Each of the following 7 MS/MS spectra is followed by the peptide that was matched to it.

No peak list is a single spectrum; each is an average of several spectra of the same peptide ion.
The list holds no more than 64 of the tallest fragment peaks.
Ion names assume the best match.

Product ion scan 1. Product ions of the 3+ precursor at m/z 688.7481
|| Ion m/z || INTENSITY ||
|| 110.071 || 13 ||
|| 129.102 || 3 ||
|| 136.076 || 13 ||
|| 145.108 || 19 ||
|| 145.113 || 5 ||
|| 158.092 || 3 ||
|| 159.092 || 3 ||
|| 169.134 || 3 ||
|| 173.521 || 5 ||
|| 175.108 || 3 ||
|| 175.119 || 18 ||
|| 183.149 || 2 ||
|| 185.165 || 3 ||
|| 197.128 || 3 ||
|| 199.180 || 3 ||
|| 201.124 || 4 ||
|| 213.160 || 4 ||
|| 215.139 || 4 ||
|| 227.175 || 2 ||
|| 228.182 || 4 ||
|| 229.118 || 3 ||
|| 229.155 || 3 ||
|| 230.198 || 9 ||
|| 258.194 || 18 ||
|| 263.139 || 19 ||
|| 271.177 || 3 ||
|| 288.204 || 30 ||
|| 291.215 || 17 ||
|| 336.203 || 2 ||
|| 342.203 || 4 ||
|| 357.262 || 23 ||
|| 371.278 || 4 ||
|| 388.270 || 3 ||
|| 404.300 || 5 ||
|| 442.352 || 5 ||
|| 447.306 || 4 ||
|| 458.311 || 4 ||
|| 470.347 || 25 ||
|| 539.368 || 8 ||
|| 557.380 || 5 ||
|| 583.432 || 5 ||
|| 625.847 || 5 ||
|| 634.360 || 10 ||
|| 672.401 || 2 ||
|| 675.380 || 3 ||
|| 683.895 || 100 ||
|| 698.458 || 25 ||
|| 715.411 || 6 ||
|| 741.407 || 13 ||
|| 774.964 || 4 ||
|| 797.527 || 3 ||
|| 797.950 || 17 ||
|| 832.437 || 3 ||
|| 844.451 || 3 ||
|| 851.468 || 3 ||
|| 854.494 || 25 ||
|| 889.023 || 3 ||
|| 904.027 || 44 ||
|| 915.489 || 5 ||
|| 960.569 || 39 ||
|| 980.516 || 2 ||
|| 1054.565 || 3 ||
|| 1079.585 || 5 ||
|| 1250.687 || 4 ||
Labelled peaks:
m/z 145.108: intact tag
m/z 158.092: y1-17
m/z 169.134: VP-28 internal
m/z 175.119: y1
m/z 185.165: VL-28 internal
m/z 197.128: VP internal
m/z 199.180: LL-28 internal
m/z 201.124: LD-28 internal
m/z 213.160: VL internal
m/z 227.175: LL internal
m/z 229.118: LD internal
m/z 230.198: a1
m/z 258.194: b1
m/z 271.177: y2-17
m/z 288.204: y2
m/z 342.203: LLD internal
m/z 357.262: b2
m/z 442.352: a3
m/z 470.347: b3
m/z 583.432: b4
m/z 625.847: y11-17(2+)
m/z 634.360: y11(2+)
m/z 675.380: y12-17(2+)
m/z 683.895: y12(2+)
m/z 698.458: b5
m/z 715.411: y6
m/z 741.407: y13(2+)
m/z 774.964: b13(2+)
m/z 797.527: b6
m/z 797.950: y14(2+)
m/z 844.451: y7
m/z 854.494: y15(2+)
m/z 889.023: b15(2+)
m/z 904.027: y16(2+)
m/z 915.489: y8
m/z 1054.565: y9-17
m/z 1250.687: y11-17
Shortlist:
1) (itraq4)-IVLLDVPVRAEAQVELR, probability 0.99
Formula: C90[13C]3H162N25[15N]O26 | Monoisotopic mass: 2063.2225 Da

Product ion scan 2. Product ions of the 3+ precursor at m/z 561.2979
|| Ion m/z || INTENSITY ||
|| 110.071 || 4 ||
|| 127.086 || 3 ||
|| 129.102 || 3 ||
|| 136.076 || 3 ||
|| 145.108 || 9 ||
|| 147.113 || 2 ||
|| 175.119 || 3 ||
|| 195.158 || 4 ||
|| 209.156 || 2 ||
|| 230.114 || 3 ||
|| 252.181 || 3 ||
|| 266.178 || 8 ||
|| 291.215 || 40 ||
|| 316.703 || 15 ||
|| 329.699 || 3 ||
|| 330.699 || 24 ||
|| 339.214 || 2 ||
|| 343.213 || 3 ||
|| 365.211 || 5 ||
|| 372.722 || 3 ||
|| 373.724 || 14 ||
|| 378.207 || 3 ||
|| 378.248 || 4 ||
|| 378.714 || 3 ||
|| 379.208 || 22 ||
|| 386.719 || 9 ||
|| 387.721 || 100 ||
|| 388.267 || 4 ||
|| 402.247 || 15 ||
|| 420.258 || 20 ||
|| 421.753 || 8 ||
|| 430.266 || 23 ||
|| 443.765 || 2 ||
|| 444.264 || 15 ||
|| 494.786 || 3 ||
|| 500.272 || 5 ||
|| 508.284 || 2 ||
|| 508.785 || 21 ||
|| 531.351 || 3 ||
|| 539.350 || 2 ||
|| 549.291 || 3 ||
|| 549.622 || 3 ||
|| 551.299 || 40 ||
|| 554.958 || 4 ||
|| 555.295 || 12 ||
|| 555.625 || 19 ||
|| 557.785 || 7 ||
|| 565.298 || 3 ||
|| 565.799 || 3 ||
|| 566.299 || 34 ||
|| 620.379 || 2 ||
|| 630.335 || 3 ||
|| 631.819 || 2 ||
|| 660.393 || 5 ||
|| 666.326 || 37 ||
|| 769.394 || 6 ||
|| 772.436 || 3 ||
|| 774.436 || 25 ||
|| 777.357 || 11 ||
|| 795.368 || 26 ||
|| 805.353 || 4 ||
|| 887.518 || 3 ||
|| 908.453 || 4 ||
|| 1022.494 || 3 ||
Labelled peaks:
m/z 145.108: intact tag
m/z 209.156: b1(2+)
m/z 266.178: b2(2+)
m/z 291.215: y1
m/z 330.699: b3(2+)
m/z 378.714: b4-18(2+)
m/z 379.208: b4-17(2+)
m/z 387.721: b4(2+)
m/z 402.247: y2-18
m/z 420.258: y2
m/z 444.264: b5(2+)
m/z 500.272: b6-17(2+)
m/z 508.785: b6(2+)
m/z 531.351: b2
m/z 551.299: y3
m/z 555.295: precursor-18(3+)
m/z 555.625: precursor-17(3+)
m/z 557.785: b7-17(2+)
m/z 566.299: b7(2+)
m/z 631.819: b8(2+)
m/z 660.393: b3
m/z 666.326: y4
m/z 774.436: b4
m/z 777.357: y5-18
m/z 795.368: y5
m/z 887.518: b5
m/z 908.453: y6
m/z 1022.494: y7
Shortlist:
1) (itraq4)-K(itraq4)NENIEDMEK(itraq4), probability 0.99
Formula: C62[13C]9H120N17[15N]3O24S | Monoisotopic mass: 1680.8718 Da

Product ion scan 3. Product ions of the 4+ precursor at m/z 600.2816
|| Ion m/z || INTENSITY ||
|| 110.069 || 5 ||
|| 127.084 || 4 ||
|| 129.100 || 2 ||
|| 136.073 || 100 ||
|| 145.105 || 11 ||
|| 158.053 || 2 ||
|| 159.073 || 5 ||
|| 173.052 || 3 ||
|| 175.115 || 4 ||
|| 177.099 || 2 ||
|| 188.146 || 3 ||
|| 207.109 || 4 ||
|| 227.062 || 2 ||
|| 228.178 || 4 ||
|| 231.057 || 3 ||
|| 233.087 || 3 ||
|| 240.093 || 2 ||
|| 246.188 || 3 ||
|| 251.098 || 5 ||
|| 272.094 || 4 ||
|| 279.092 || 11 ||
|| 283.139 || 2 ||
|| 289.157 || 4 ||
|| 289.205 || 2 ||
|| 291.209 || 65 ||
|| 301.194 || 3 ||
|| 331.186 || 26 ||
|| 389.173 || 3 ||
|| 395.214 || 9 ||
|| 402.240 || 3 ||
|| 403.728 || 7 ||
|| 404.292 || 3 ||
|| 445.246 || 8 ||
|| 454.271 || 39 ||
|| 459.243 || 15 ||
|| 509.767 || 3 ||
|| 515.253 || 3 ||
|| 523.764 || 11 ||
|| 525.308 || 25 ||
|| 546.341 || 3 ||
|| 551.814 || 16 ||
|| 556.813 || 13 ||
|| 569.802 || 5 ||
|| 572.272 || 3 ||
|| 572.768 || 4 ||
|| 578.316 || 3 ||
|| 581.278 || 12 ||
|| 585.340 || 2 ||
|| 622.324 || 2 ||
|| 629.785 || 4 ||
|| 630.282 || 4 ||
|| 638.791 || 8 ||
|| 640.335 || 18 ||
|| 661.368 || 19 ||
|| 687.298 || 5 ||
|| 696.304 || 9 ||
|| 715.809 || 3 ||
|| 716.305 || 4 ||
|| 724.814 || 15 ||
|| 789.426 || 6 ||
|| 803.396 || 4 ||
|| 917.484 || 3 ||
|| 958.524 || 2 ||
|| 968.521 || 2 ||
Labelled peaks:
m/z 136.073: imm(Y)
m/z 145.105: intact tag
m/z 173.052: DG internal
m/z 231.057: DD internal
m/z 251.098: YD-28 internal
m/z 279.092: YD internal
m/z 291.209: y1
m/z 331.186: b3(2+)
m/z 395.214: b4(2+)
m/z 454.271: y2
m/z 459.243: b5(2+)
m/z 515.253: b6-17(2+)
m/z 523.764: b6(2+)
m/z 525.308: y3
m/z 546.341: b2
m/z 572.272: b7-18(2+)
m/z 572.768: b7-17(2+)
m/z 581.278: b7(2+)
m/z 622.324: y4-18
m/z 629.785: b8-18(2+)
m/z 630.282: b8-17(2+)
m/z 638.791: b8(2+)
m/z 640.335: y4
m/z 661.368: b3
m/z 687.298: b9-18(2+)
m/z 696.304: b9(2+)
m/z 715.809: b10-18(2+)
m/z 716.305: b10-17(2+)
m/z 724.814: b10(2+)
m/z 789.426: b4
m/z 803.396: y5
m/z 917.484: b5
Shortlist:
1) (itraq4)-K(itraq4)EDQQEDDDGFYDAYK(itraq4), probability 0.99
Formula: C96[13C]9H152N23[15N]3O38 | Monoisotopic mass: 2397.0974 Da

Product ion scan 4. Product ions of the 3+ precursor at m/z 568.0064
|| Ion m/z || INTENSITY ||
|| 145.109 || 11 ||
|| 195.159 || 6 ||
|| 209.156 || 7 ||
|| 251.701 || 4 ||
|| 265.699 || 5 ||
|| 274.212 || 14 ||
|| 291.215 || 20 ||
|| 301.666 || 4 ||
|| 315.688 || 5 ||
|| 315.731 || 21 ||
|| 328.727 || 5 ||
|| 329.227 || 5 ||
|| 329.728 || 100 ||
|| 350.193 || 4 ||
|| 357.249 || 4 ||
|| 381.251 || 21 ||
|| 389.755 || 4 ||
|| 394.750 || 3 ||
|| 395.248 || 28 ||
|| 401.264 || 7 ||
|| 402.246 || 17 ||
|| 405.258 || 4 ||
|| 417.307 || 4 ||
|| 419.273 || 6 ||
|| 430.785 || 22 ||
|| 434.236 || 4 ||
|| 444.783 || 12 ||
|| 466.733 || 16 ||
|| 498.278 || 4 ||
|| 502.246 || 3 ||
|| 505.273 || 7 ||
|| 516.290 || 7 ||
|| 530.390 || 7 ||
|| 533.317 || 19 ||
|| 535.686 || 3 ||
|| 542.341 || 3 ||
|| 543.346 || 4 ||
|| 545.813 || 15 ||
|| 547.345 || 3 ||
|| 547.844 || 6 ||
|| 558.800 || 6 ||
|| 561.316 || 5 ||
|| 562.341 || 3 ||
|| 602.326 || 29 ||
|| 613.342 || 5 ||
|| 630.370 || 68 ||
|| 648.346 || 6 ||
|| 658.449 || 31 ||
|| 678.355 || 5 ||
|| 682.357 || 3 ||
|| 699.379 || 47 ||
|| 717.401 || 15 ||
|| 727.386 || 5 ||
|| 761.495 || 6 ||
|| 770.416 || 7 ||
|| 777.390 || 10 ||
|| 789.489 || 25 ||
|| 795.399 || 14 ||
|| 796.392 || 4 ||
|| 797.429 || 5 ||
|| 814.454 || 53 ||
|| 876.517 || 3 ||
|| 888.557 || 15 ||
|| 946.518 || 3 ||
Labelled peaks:
m/z 145.109: intact tag
m/z 209.156: b1(2+)
m/z 265.699: b2(2+)
m/z 291.215: y1
m/z 315.688: y4(2+)
m/z 329.728: b3(2+)
m/z 395.248: b4(2+)
m/z 401.264: y2-18
m/z 402.246: y2-17
m/z 417.307: b1
m/z 419.273: y2
m/z 444.783: b5(2+)
m/z 516.290: y3-17
m/z 530.390: b2
m/z 533.317: y3
m/z 613.342: y4-17
m/z 630.370: y4
m/z 658.449: b3
m/z 717.401: y5
m/z 761.495: a4
m/z 789.489: b4
m/z 797.429: y6-17
m/z 814.454: y6
m/z 888.557: b5
Shortlist:
1) (itraq4)-K(itraq4)LQMVPSPNQK(itraq4), probability 0.99
Formula: C67[13C]9H132N19[15N]3O19S | Monoisotopic mass: 1700.9973 Da

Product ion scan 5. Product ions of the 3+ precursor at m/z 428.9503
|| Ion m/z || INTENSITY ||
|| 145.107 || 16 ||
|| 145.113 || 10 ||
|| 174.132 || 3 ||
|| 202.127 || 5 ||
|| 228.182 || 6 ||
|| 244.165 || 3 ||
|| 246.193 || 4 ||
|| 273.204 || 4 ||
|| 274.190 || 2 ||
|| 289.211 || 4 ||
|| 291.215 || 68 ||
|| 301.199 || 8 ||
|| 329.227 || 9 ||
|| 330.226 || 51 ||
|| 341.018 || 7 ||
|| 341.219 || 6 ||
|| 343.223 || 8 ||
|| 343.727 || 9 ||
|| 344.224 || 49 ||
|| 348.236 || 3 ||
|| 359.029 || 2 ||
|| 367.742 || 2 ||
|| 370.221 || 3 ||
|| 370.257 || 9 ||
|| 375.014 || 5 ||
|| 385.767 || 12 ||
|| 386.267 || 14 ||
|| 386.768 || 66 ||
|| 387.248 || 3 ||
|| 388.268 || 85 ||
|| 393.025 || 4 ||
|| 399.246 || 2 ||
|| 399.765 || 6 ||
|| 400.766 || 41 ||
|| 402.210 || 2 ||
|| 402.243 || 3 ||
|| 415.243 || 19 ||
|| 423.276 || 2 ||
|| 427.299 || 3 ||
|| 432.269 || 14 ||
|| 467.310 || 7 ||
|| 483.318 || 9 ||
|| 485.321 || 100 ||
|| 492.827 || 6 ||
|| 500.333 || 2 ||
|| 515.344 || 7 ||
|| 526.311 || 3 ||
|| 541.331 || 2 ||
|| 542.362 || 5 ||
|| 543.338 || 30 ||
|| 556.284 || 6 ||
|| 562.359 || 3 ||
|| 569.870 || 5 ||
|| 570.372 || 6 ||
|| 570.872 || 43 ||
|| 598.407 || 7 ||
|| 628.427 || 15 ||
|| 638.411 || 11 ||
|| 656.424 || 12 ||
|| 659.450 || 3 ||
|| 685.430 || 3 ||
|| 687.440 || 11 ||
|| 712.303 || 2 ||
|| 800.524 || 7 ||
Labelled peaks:
m/z 145.107: intact tag
m/z 273.204: a2
m/z 274.190: y1-17
m/z 291.215: y1
m/z 301.199: b2
m/z 344.224: b4(2+)
m/z 370.257: y2-18
m/z 387.248: a3
m/z 388.268: y2
m/z 400.766: b5(2+)
m/z 415.243: b3
m/z 423.276: precursor-17(3+)
m/z 467.310: y3-18
m/z 485.321: y3
m/z 492.827: y6(2+)
m/z 500.333: NK(itraq4)L internal
m/z 542.362: y7(2+)
m/z 598.407: y4
m/z 659.450: a4
m/z 687.440: b4
m/z 800.524: b5
Shortlist:
1) (itraq4)-GVNK(itraq4)LPPK(itraq4), probability 0.99
Formula: C51[13C]9H105N14[15N]3O13 | Monoisotopic mass: 1283.8291 Da

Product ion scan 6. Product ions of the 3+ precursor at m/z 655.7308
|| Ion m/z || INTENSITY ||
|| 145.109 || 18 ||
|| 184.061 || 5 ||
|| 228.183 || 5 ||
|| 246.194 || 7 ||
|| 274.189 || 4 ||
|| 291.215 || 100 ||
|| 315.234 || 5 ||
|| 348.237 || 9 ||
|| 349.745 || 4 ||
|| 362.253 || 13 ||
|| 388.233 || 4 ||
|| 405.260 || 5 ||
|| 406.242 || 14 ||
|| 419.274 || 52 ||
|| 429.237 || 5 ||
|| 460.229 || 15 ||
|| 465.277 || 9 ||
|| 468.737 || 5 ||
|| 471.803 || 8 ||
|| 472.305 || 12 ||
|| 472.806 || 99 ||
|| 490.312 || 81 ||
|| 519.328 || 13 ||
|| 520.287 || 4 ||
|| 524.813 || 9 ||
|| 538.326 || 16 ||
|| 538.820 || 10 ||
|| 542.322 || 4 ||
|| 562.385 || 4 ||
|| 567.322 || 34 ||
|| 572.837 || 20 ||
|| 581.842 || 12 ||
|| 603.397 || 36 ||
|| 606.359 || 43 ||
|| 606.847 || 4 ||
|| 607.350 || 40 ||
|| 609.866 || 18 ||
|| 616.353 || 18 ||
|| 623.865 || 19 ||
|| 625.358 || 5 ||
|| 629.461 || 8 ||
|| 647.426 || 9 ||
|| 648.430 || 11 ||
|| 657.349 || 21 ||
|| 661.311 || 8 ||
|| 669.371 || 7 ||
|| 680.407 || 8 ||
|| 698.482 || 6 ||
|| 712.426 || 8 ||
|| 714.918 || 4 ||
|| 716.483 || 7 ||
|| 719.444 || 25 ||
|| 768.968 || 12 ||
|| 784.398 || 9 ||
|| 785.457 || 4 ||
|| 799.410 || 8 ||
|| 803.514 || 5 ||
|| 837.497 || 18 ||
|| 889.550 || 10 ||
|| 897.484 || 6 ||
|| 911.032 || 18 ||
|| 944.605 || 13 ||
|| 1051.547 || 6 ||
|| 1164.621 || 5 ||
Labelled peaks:
m/z 145.109: intact tag
m/z 274.189: y1-17
m/z 291.215: y1
m/z 315.234: b3(2+)
m/z 349.745: b4-18(2+)
m/z 362.253: y2
m/z 419.274: y3
m/z 472.305: y4-18
m/z 472.806: b6(2+)
m/z 490.312: y4
m/z 538.326: b7(2+)
m/z 538.820: b7(2+)+i
m/z 572.837: b8-18(2+)
m/z 581.842: b8(2+)
m/z 603.397: y5
m/z 616.353: b9-18(2+)
m/z 625.358: b9(2+)
m/z 629.461: b3
m/z 698.482: b4-18
m/z 803.514: y7
m/z 944.605: b6
Shortlist:
1) (itraq4)-K(itraq4)LVSLDMSSLIAGAK(itraq4), probability 0.99
Formula: C79[13C]9H157N20[15N]3O24S | Monoisotopic mass: 1964.1706 Da

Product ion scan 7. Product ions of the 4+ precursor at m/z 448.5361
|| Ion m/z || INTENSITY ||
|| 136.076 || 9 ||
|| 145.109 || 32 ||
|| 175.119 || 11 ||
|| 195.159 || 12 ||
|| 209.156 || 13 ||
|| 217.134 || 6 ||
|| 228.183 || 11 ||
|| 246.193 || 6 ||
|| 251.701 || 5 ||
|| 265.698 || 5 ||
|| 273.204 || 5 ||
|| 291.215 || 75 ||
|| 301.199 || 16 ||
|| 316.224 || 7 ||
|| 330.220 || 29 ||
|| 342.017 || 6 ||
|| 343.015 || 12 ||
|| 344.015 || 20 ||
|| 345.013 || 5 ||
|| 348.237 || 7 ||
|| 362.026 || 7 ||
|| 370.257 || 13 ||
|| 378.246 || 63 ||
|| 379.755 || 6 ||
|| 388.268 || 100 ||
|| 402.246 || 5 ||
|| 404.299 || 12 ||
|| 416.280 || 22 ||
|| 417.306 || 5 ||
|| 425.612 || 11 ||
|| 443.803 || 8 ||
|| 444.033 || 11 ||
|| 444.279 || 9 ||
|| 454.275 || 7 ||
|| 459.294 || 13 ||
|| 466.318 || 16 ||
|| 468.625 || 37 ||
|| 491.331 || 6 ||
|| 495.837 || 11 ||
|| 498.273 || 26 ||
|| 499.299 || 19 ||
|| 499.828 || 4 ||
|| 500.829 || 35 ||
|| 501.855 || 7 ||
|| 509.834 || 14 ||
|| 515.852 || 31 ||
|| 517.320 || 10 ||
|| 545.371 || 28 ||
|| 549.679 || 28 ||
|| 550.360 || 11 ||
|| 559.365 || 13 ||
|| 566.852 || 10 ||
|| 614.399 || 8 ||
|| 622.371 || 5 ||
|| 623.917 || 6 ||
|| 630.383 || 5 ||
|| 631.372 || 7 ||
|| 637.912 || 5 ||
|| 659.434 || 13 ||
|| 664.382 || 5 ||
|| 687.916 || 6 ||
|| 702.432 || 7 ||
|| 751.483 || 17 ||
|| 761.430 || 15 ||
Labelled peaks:
m/z 145.109: intact tag
m/z 209.156: b1(2+)
m/z 265.698: b2(2+)
m/z 273.204: y1-18
m/z 291.215: y1
m/z 330.220: b3(2+)
m/z 370.257: y2-18
m/z 379.755: b4(2+)
m/z 388.268: y2
m/z 417.306: b1
m/z 425.612: b7(3+)
m/z 444.033: precursor-18(4+)
m/z 444.279: precursor-17(4+)
m/z 468.625: b8(3+)
m/z 499.299: y3-18
m/z 515.852: b5(2+)
m/z 517.320: K(itraq4)PF internal
m/z 566.852: y7(2+)
m/z 614.399: IEVK(itraq4) internal
m/z 622.371: y8-18(2+)
m/z 631.372: y8(2+)
m/z 637.912: b7(2+)
m/z 659.434: b3
m/z 664.382: y4
m/z 687.916: y9(2+)
m/z 702.432: b8(2+)
m/z 761.430: y5
Shortlist:
1) (itraq4)-K(itraq4)IEVK(itraq4)PFEPK(itraq4), probability 0.99
Formula: C74[13C]12H143N17[15N]4O19 | Monoisotopic mass: 1790.1153 Da

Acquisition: The biological source of the sample is Plasmodium falciparum. Fragmentation mode: HCD.